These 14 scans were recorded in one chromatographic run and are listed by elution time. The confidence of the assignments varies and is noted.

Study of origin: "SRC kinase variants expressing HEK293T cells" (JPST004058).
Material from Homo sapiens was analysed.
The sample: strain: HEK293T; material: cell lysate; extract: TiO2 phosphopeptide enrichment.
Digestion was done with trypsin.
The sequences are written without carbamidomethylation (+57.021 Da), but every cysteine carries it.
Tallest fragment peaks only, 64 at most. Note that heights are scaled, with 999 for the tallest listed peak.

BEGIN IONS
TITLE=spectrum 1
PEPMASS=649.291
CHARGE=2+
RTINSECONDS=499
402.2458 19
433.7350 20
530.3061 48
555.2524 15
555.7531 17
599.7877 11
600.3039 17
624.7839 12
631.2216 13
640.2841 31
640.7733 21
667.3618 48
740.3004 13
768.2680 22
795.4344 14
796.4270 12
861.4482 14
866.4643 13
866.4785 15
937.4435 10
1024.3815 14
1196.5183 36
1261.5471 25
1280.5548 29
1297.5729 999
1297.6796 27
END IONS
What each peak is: y3 +QVR = 402.2458, y4 +Q = 530.3061, y5 +H = 667.3618, y6 +Q = 795.4344, y7 +A = 866.4643, y7++ = 433.7350, y8++ +Y[Phospho] = 555.2524, y9 +S = 1196.5183, b5 = 631.2216, b6 +H = 768.2680, b8 +QQ = 1024.3815, precursor-H3PO4++ = 600.3039, precursor-H2O++ = 640.2841, precursor-NH3++ = 640.7733, precursor = 1297.5729, y8++ isotope = 555.7531
Best candidate: TSY[Phospho]AQHQQVR (prob. 98%)
Protein's organism: Homo sapiens
Precursor neutral mass: 1296.567 Da

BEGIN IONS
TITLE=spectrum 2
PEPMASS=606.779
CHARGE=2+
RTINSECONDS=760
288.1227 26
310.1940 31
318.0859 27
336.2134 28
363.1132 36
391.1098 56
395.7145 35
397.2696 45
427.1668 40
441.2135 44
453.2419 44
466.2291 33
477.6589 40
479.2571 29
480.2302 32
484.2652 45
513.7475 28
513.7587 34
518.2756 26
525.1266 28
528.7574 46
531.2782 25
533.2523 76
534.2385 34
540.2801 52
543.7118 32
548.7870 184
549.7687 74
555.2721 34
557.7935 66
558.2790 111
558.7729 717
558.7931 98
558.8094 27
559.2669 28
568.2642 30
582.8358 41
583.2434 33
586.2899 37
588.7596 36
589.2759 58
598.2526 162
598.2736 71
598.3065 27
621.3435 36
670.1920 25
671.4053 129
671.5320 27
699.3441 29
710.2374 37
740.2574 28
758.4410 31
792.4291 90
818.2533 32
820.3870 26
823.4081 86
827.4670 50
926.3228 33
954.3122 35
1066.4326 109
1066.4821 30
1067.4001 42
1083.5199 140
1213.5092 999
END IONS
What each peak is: y6 = 671.4053, y6++ = 336.2134, y7 +S = 758.4410, y9++ +TS[Phospho] = 513.7475, y10 +G = 1083.5199, b3 +[Acetyl]-SGT = 288.1227, b10 = 1066.4326, y8-H3PO4 = 827.4670, y10-NH3 = 1066.4821, y10-H2O++ = 533.2523, precursor-H3PO4++ = 557.7935, precursor-NH3++ = 598.2736
Best candidate: [Acetyl]-SGTS[Phospho]SPEAVKK (prob. 70%); [Acetyl]-SGTSS[Phospho]PEAVKK (prob. 10%); [Acetyl]-SGT[Phospho]SSPEAVKK (prob. 10%)
These differ only in where the modification sits.
Protein's organism: Homo sapiens
Precursor neutral mass: 1211.543 Da

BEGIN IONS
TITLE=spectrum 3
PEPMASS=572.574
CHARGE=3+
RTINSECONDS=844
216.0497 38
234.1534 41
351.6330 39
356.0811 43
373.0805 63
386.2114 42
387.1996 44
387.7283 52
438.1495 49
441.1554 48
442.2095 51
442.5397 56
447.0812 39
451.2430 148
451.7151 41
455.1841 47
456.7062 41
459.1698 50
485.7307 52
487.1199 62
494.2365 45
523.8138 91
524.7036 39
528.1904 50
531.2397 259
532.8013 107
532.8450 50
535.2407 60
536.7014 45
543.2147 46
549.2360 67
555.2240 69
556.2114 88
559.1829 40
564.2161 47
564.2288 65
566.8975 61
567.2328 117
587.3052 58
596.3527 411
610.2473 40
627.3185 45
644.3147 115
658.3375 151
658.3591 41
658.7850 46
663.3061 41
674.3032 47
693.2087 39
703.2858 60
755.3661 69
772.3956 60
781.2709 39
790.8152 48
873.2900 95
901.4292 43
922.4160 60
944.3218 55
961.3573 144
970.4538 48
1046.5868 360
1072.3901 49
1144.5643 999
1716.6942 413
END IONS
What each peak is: y4 = 531.2397, y5 +L = 644.3147, y9++ = 494.2365, y12++ +HSN = 663.3061, y12+++ = 442.5397, b7 = 873.2900, b8 +A = 944.3218, b9 +Q = 1072.3901, b9++ = 536.7014, y8-NH3++ = 442.2095, y9-NH3 = 970.4538, y9-NH3++ = 485.7307, b9-NH3++ = 528.1904, precursor-NH3+++ = 566.8975, precursor-NH3+++ isotope = 567.2328
Best candidate: FY[Phospho]HSNSGAQLSHCK (prob. 85%)
Protein's organism: Homo sapiens
Precursor neutral mass: 1714.700 Da

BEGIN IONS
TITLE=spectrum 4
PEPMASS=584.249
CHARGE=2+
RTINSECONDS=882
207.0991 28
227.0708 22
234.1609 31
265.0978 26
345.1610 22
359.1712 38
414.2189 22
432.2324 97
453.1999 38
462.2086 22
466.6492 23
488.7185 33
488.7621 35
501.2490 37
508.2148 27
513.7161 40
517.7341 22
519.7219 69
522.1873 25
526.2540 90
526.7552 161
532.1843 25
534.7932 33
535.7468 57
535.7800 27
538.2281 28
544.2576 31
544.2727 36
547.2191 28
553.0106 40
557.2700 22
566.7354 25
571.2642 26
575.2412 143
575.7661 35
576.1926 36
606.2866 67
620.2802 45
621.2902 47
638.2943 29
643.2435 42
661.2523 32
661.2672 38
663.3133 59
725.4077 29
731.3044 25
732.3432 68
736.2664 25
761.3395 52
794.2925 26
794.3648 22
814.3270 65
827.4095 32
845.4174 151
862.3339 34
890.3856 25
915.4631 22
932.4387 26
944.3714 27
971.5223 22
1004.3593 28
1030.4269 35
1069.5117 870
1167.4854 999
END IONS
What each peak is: y4 = 432.2324, y6 +SS = 606.2866, y7 +G = 663.3133, y10 +SLS[Phospho] = 1030.4269, b7 = 736.2664, y4-H2O = 414.2189, y5-H2O = 501.2490, y9-H3PO4 = 845.4174, b7-H3PO4 = 638.2943, b10-H3PO4++ = 462.2086, precursor-H2O++ = 575.2412, precursor = 1167.4854
Best candidate: HSLS[Phospho]GSSPGMK (prob. 95%)
Protein's organism: Homo sapiens
Precursor neutral mass: 1166.483 Da

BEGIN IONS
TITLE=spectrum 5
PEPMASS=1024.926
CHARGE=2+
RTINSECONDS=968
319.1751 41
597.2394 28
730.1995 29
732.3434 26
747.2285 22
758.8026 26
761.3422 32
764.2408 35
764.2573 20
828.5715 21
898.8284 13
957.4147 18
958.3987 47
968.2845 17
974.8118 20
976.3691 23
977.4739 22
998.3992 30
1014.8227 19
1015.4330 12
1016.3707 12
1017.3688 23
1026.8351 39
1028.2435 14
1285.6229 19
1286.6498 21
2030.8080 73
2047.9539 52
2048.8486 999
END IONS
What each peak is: y14 = 1285.6229, b6 = 597.2394, b7 +S[Phospho] = 764.2408, precursor = 2048.8486
Best candidate: GHNSSNS[Phospho]PSLQAGGAEGAGDR (prob. 55%)
Precursor neutral mass: 2047.837 Da

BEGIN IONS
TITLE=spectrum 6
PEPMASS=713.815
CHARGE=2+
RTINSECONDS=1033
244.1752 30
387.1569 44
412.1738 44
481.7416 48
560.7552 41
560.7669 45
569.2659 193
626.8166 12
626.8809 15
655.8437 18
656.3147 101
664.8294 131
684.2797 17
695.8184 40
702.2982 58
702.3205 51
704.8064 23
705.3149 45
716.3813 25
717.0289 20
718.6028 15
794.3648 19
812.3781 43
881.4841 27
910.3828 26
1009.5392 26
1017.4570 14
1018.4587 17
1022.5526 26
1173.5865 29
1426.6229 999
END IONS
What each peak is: y7 = 812.3781, y10++ +PLD = 569.2659, b4 = 387.1569, b7 +LDS = 702.2982, y7-H2O = 794.3648, y8-NH3 = 910.3828, y10-NH3++ = 560.7552, b7-H2O = 684.2797, precursor-H3PO4++ = 664.8294, precursor-H2O++ = 704.8064, precursor-NH3++ = 705.3149, precursor = 1426.6229
Best candidate: SSDPLDSGTRS[Phospho]PK (prob. 65%); SSDPLDS[Phospho]GTRSPK (prob. 15%); SSDPLDSGT[Phospho]RSPK (prob. 10%)
These differ only in where the modification sits.
Protein's organism: Homo sapiens
Precursor neutral mass: 1425.615 Da

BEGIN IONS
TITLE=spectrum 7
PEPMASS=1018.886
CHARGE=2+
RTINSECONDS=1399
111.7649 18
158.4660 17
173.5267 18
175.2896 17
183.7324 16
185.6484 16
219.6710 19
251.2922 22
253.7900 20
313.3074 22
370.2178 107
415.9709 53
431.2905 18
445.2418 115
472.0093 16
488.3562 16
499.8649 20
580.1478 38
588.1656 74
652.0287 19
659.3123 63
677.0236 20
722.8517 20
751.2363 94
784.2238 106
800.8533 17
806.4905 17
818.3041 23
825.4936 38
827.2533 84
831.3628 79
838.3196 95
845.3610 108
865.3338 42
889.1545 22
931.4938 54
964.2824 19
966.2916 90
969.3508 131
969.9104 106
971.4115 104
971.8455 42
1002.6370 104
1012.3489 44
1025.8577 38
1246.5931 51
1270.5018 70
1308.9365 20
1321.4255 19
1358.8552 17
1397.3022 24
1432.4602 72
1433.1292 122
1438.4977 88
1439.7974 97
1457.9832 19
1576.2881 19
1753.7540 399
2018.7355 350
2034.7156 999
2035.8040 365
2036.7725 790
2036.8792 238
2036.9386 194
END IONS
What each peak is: y6 = 659.3123, y8 +DG = 831.3628, b5 = 588.1656, b6 +Y = 751.2363, b10 = 1321.4255, precursor = 2036.7725
Best candidate: AY[Phospho]ADSYYYEDGDQPGSR (prob. 60%); AYADSY[Phospho]YYEDGDQPGSR (prob. 15%); AYADS[Phospho]YYYEDGDQPGSR (prob. 10%)
These differ only in where the modification sits.
Protein's organism: Homo sapiens
Precursor neutral mass: 2035.757 Da

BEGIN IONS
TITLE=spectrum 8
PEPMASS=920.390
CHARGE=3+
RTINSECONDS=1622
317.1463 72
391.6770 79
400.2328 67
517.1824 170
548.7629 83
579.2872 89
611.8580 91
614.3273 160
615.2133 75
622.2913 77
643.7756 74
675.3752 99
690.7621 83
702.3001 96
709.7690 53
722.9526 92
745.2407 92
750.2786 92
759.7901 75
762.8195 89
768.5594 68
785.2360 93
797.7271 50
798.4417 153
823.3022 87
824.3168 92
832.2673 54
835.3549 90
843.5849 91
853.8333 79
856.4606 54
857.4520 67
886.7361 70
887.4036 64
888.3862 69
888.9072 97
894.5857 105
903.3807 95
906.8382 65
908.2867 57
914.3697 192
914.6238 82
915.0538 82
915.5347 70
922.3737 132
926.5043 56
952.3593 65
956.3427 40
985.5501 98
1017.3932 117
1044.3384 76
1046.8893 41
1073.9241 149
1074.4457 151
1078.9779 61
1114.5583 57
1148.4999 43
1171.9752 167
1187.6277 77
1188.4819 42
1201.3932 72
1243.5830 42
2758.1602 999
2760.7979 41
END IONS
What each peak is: y5 = 614.3273, y7 +EL = 856.4606, y9 +EE = 1114.5583, y10 +E = 1243.5830, y10++ = 622.2913, b3 +SQT = 317.1463, b14++ = 823.3022, b16++ +EE = 952.3593, y9-H2O++ = 548.7629, b13-NH3++ = 750.2786, b16-H3PO4++ = 903.3807, precursor-H2O+++ = 914.3697
Best candidate: SQTTTERDS[Phospho]DTDVEEEELPVENR (prob. 20%); SQTT[Phospho]TERDSDTDVEEEELPVENR (prob. 10%); SQTTT[Phospho]ERDSDTDVEEEELPVENR (prob. 10%); SQTTTERDSDT[Phospho]DVEEEELPVENR (prob. 10%)
These differ only in where the modification sits.
Precursor neutral mass: 2758.148 Da

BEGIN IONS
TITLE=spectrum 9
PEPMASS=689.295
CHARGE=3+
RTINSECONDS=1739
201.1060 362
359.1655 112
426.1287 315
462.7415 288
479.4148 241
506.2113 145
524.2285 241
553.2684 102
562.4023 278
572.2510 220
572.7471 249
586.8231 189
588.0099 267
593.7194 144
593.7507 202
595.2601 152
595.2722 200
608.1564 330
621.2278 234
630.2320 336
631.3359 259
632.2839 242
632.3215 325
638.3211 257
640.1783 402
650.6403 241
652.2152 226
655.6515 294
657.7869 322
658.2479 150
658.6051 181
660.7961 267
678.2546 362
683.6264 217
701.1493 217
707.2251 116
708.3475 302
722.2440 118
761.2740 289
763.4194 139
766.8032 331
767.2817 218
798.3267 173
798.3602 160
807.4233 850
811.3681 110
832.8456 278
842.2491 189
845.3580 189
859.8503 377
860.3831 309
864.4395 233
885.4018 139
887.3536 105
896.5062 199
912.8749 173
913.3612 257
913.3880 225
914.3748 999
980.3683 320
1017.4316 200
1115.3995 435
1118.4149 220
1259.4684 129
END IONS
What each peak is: y7 = 798.3267, y10 +DDS = 1115.3995, y12 +GS = 1259.4684, y12++ = 630.2320, b5 = 524.2285, b7 +IA = 708.3475, b8 +V = 807.4233, b9 +G = 864.4395, b15++ = 766.8032, y10-H3PO4 = 1017.4316, y12-H2O++ = 621.2278, b5-H2O = 506.2113, precursor-NH3+++ = 683.6264
Best candidate: AHSPMIAVGSDDSS[Phospho]PNAMAK (prob. 80%); AHSPMIAVGSDDS[Phospho]SPNAMAK (prob. 5%)
These differ only in where the modification sits.
Protein's organism: Homo sapiens
Precursor neutral mass: 2064.863 Da

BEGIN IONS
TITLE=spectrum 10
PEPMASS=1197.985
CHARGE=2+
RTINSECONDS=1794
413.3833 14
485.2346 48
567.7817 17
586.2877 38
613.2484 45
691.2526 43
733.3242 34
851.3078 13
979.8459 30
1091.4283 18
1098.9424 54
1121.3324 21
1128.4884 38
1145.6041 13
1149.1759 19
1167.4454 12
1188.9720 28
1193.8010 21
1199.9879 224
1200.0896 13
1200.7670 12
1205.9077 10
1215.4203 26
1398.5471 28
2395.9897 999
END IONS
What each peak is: y6 = 851.3078, y18++ = 1098.9424, b5 = 485.2346, b6 +T = 586.2877, b10 = 1128.4884, precursor-H2O++ = 1188.9720
Best candidate: TPQASTYSYETSDLCY[Phospho]TAEK (prob. 65%); TPQASTYSYETSDLCYT[Phospho]AEK (prob. 15%)
These differ only in where the modification sits.
Protein's organism: Homo sapiens
Precursor neutral mass: 2393.955 Da

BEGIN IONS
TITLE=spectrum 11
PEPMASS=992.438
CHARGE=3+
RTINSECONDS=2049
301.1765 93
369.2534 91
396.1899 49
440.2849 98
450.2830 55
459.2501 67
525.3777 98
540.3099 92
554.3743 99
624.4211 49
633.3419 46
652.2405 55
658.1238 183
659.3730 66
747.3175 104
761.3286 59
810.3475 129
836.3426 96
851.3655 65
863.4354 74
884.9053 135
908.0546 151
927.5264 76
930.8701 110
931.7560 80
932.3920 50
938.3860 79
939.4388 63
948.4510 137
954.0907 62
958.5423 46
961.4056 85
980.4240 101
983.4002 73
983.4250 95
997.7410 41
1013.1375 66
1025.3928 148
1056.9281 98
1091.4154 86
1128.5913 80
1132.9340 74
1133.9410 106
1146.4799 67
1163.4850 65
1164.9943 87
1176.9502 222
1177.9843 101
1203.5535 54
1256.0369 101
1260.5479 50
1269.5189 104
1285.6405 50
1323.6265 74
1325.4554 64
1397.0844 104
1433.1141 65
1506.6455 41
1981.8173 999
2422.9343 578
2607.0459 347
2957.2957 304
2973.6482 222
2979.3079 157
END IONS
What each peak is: y19++ = 1132.9340, y21 +AS = 2422.9343, y23 +AL = 2607.0459, b4 = 369.2534, b5 +A = 440.2849, b10 = 927.5264, b12 +NS = 1128.5913, b14-NH3 = 1285.6405
Best candidate: LAALALASSENSSSTPEECEEMS[Phospho]EKPK (prob. 40%); LAALALASSENSSST[Phospho]PEECEEMSEKPK (prob. 10%)
These differ only in where the modification sits.
Precursor neutral mass: 2974.292 Da

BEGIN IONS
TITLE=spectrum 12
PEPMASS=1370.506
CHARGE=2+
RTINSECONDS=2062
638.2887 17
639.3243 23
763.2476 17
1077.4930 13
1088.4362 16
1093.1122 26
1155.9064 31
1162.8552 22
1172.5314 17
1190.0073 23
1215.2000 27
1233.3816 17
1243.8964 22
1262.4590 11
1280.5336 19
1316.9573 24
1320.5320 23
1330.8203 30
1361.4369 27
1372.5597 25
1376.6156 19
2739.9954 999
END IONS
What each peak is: y6 = 638.2887, b8 = 763.2476, precursor = 2739.9954
Best candidate: GAY[Phospho]GGGYGGYDDYGGYNDGYGFGSDR (prob. 25%); GAYGGGY[Phospho]GGYDDYGGYNDGYGFGSDR (prob. 25%)
These differ only in where the modification sits.
Precursor neutral mass: 2738.997 Da

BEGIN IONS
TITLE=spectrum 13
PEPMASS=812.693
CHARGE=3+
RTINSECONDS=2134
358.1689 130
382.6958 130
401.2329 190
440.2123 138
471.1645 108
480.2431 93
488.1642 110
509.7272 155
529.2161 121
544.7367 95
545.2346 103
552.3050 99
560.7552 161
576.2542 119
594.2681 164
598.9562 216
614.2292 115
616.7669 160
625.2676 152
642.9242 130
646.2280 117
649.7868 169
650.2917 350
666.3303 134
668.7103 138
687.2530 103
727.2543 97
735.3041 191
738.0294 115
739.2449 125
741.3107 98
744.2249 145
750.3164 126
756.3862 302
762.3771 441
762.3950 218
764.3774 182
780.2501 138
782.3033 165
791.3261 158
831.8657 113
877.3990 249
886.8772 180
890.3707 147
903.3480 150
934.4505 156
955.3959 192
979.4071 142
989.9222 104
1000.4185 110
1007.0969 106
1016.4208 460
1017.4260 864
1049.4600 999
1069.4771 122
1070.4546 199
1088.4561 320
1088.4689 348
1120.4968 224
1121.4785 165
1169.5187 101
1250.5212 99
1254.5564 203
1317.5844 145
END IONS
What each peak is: y4 = 480.2431, y7 +PNA = 762.3771, y8 +D = 877.3990, y10 +DG = 1049.4600, y11 +A = 1120.4968, y11++ = 560.7552, y12++ +E = 625.2676, b5 = 358.1689, b10 = 1017.4260, b11 +A = 1088.4689, y12-NH3++ = 616.7669, b9-H2O = 756.3862, b11-H2O = 1070.4546, b12-H2O = 1169.5187
Best candidate: GATGATTTIY[Phospho]AVEADGDPNAGFEK (prob. 85%)
Protein's organism: Homo sapiens
Precursor neutral mass: 2435.057 Da

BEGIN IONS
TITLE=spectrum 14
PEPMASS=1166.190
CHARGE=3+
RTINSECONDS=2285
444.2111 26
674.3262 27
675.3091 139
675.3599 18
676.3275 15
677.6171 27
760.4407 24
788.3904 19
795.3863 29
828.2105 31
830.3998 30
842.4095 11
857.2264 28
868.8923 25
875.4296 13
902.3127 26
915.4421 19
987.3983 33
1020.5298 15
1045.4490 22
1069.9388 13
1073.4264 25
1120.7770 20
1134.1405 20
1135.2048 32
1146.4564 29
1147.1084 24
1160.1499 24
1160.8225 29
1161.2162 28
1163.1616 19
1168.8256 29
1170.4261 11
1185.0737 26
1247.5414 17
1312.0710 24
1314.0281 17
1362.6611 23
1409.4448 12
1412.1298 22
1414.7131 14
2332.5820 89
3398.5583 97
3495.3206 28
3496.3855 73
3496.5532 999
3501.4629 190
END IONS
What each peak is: y6 = 675.3091, y7 +L = 788.3904, y8 +S = 875.4296, y19++ = 1073.4264, b4 = 444.2111, b13++ = 676.3275, b23++ = 1247.5414, b26-H3PO4++ = 1362.6611
Best candidate: KGEEVEPAPIVDSGTVSDQDS[Phospho]CLQSLPDCGVK (prob. 30%); KGEEVEPAPIVDSGTVS[Phospho]DQDSCLQSLPDCGVK (prob. 15%); KGEEVEPAPIVDSGT[Phospho]VSDQDSCLQSLPDCGVK (prob. 10%)
These differ only in where the modification sits.
Precursor neutral mass: 3495.548 Da